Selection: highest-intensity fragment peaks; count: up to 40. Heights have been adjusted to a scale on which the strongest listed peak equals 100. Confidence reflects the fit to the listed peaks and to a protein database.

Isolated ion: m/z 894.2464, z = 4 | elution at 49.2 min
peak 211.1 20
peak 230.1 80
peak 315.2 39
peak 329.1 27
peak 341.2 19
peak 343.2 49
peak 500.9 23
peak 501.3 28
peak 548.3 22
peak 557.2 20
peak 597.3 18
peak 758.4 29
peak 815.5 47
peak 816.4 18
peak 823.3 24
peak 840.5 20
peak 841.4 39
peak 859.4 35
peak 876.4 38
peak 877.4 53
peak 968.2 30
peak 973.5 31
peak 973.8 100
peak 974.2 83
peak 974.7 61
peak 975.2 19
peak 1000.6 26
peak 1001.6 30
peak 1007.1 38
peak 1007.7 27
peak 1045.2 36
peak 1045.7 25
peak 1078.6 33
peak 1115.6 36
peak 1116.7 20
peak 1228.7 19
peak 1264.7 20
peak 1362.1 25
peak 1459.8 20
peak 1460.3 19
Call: TGAIVDVPVGEELLGRVVDALGNAIDGKGPIGSKTR
P(correct): 90%
PTMs: none; Chemical formula: C155H265N45O51; Mass error: +1.1 ppm; Intensity explained: 47%; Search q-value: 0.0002; From protein: ATP synthase F(1) complex subunit alpha, mitochondrial (ATP5F1A, P25705); Protein's organism: Homo sapiens; Neutral mass: 3572.956 Da; Order not fixed by the main ion series: T1-A3, P8-V9, G10-A24, G27-K28, P30-I31, G32-R36
What each peak is:
peak 211.1 20 ?
peak 230.1 80 b3
peak 315.2 39 a4
peak 329.1 27 ?
peak 341.2 19 ?
peak 343.2 49 b4
peak 500.9 23 y10 2+
peak 501.3 28 ?
peak 548.3 22 y5
peak 557.2 20 b6
peak 597.3 18 ?
peak 758.4 29 y7
peak 815.5 47 y8
peak 816.4 18 y8 13C
peak 823.3 24 ?
peak 840.5 20 y25-H2O 3+ or y25-NH3 3+
peak 841.4 39 ?
peak 859.4 35 ?
peak 876.4 38 ?
peak 877.4 53 ?
peak 968.2 30 ?
peak 973.5 31 ?
peak 973.8 100 y29 3+
peak 974.2 83 ?
peak 974.7 61 ?
peak 975.2 19 ?
peak 1000.6 26 y10
peak 1001.6 30 ?
peak 1007.1 38 ?
peak 1007.7 27 ?
peak 1045.2 36 y31 3+
peak 1045.7 25 ?
peak 1078.6 33 ?
peak 1115.6 36 y11
peak 1116.7 20 y11 13C
peak 1228.7 19 y12
peak 1264.7 20 ?
peak 1362.1 25 y27 2+
peak 1459.8 20 y29 2+
peak 1460.3 19 ?

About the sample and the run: The biological source of the sample is Homo sapiens. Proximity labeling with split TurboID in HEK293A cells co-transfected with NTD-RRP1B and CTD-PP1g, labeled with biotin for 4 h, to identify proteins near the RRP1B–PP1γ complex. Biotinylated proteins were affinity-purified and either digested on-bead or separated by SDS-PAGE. Conditions of this sample: strain: HEK293A; material: cells; genotype: co-transfected NTD-RRP1B and CTD-PP1g split TurboID; treatment: biotin labeling; time: 4 h biotin labeling; extract: streptavidin affinity purification, on-bead digestion. The digestion used trypsin. MS/MS on LTQ Orbitrap, fragmentation by HCD. Fragment m/z values are accurate only to about 0.5.